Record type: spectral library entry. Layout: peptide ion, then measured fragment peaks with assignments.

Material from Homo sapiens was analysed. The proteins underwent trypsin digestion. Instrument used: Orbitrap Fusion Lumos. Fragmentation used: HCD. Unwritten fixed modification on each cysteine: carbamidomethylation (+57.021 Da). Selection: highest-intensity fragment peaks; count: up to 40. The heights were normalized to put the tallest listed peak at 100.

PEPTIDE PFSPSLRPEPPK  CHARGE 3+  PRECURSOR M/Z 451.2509
120.08	26	imm F
129.10	13	y1-H2O
147.11	10	y1
157.10	10	int. SP-CO
185.09	11	int. SP
207.11	21	int. FS-CO
210.03	12	?
217.13	100	a2
226.16	13	y2-H2O
235.11	12	int. FS
244.17	50	y2
245.13	37	b2
323.21	7	y3-H2O
332.16	19	b3
340.69	11	?
341.22	87	y3
384.21	7	?
387.20	7	?
389.22	29	?
432.73	9	?
454.28	7	int. PSLR
506.27	26	b9²⁺
510.80	54	y9²⁺
541.31	13	?
554.31	37	y10²⁺
583.32	8	?
627.85	13	y11²⁺
652.38	10	?
680.37	59	int. PSLRPE
739.41	16	?
767.40	69	?
777.42	19	?
864.46	19	?
886.48	9	?
892.49	10	?
914.47	28	?
923.53	22	y8
979.52	9	?
1011.53	11	b9
1020.58	35	y9
P(correct): 99%